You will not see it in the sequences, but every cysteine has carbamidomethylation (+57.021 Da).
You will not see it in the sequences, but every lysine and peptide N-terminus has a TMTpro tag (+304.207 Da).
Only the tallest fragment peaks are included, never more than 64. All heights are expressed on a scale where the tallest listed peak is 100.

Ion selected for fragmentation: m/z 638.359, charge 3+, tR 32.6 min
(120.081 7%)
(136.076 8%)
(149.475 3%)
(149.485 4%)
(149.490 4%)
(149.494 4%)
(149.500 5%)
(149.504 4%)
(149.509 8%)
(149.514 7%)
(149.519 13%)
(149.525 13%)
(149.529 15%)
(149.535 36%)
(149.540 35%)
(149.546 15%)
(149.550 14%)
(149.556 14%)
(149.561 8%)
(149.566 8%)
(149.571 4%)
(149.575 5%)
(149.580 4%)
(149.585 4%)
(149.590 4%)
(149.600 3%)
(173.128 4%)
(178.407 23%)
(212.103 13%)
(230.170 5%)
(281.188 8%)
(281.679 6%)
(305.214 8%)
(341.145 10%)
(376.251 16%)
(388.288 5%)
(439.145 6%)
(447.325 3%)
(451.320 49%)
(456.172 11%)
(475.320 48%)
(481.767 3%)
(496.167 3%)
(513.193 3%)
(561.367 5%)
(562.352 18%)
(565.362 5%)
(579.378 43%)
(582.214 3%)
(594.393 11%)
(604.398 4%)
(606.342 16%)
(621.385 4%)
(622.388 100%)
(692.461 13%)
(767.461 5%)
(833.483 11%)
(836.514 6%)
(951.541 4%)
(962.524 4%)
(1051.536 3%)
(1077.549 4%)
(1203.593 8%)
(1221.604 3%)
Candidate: AVFPNEDGSLQK (confidence 99%)
PTMs: only the fixed ones
Chemical formula: C73[13C]14H139N17[15N]4O26
Theoretical neutral mass: 1912.0551 Da
Backbone bonds with an ion: 9 of 11
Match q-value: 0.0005
Protein's organism: Homo sapiens
Neutral mass: 1912.055 Da
Termini: one end was not made by the enzyme
Explained peaks:
(120.081 7%) [imm. F]
(136.076 8%) [unknown]
(149.475 3%) [unknown]
(149.485 4%) [unknown]
(149.490 4%) [unknown]
(149.494 4%) [unknown]
(149.500 5%) [unknown]
(149.504 4%) [unknown]
(149.509 8%) [unknown]
(149.514 7%) [unknown]
(149.519 13%) [unknown]
(149.525 13%) [unknown]
(149.529 15%) [unknown]
(149.535 36%) [unknown]
(149.540 35%) [unknown]
(149.546 15%) [unknown]
(149.550 14%) [unknown]
(149.556 14%) [unknown]
(149.561 8%) [unknown]
(149.566 8%) [unknown]
(149.571 4%) [unknown]
(149.575 5%) [unknown]
(149.580 4%) [unknown]
(149.585 4%) [unknown]
(149.590 4%) [unknown]
(149.600 3%) [unknown]
(173.128 4%) [unknown]
(178.407 23%) [unknown]
(212.103 13%) [int(PN)]
(230.170 5%) [unknown]
(281.188 8%) [unknown]
(281.679 6%) [y2-NH3^2]
(305.214 8%) [cleaved tag]
(341.145 10%) [int(PNE)]
(376.251 16%) [b1]
(388.288 5%) [unknown]
(439.145 6%) [unknown]
(447.325 3%) [a2]
(451.320 49%) [y1]
(456.172 11%) [int(PNED)]
(475.320 48%) [b2]
(481.767 3%) [unknown]
(496.167 3%) [unknown]
(513.193 3%) [int(PNEDG)]
(561.367 5%) [y2-H2O]
(562.352 18%) [y2-NH3]
(565.362 5%) [unknown]
(579.378 43%) [y2]
(582.214 3%) [unknown]
(594.393 11%) [a3]
(604.398 4%) [unknown]
(606.342 16%) [unknown]
(621.385 4%) [unknown]
(622.388 100%) [b3]
(692.461 13%) [y3]
(767.461 5%) [unknown]
(833.483 11%) [b5]
(836.514 6%) [y5]
(951.541 4%) [y6]
(962.524 4%) [b6]
(1051.536 3%) [unknown]
(1077.549 4%) [b7]
(1203.593 8%) [b9-H2O]
(1221.604 3%) [b9]

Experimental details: The sample under study is from Homo sapiens. Protein cleavage by trypsin. Run on Orbitrap Fusion Lumos, fragmented with HCD.